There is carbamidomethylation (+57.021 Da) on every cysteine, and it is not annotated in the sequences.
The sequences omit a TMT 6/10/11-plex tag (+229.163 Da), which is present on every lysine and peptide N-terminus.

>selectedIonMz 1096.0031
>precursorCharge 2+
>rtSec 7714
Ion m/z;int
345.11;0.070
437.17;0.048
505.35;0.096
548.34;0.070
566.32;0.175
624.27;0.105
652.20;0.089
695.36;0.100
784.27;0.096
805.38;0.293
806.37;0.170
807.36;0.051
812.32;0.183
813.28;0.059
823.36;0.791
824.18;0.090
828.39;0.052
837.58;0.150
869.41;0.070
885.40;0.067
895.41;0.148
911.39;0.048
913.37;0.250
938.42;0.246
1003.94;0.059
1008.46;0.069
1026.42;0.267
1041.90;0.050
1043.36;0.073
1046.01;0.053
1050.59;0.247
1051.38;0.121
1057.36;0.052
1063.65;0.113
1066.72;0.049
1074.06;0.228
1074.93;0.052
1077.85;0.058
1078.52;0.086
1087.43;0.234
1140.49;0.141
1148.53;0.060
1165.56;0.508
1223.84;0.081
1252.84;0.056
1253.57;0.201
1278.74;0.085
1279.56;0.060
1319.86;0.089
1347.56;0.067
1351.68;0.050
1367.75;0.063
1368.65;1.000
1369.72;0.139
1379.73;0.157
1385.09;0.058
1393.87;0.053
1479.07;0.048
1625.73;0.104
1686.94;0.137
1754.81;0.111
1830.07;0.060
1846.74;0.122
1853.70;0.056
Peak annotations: 437.17 (y3 +VYR) | 566.32 (y4 +E) | 695.36 (y5 +E) | 823.36 (y6 +Q) | 938.42 (y7 +D) | 1165.56 (y9 +NL) | 1278.74 (y10 +I) | 1379.73 (y11 +T) | 1686.94 (y13 +FC) | 1846.74 (y14 +C) | 345.11 (b1 +D) | 505.35 (b2 +C) | 652.20 (b3 +F) | 812.32 (b4 +C) | 913.37 (b5 +T) | 1026.42 (b6 +I) | 1140.49 (b7 +N) | 1253.57 (b8 +L) | 1368.65 (b9 +D) | 1625.73 (b11 +QE) | 1754.81 (b12 +E) | 1853.70 (b13 +V) | 548.34 (y4-H2O) | 805.38 (y6-H2O) | 1148.53 (y9-NH3) | 895.41 (b5-H2O) | 1008.46 (b6-H2O) | 1351.68 (b9-NH3) | 624.27 (a3) | 784.27 (a4) | 885.40 (a5) | 813.28 (b4 isotope) | 824.18 (y6 isotope) | 1279.56 (y10 isotope) | 1369.72 (b9 isotope)
Leading candidate: DCFCTINLDQEEVYR
Assignment confidence: 0.99
Modifications: only the fixed ones; Chemical formula: C90[13C]4H144N23[15N]O32S2; Intensity explained: 71%; Bonds covered: 13 of 14; Source protein: Ras GTPase-activating protein 2 (RASA2, Q15283); Residues: 61-75; Protein's organism: Homo sapiens; Neutral mass: 2189.992 Da; Order not fixed by the main ion series: Y14-R15

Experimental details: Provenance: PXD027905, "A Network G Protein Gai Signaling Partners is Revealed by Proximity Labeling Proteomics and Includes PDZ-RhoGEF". Taxon: Homo sapiens. The protease used was trypsin. The spectra come from Orbitrap Fusion, and fragmentation was by CID. Fragments were measured at unit resolution, so match them within 0.5 m/z.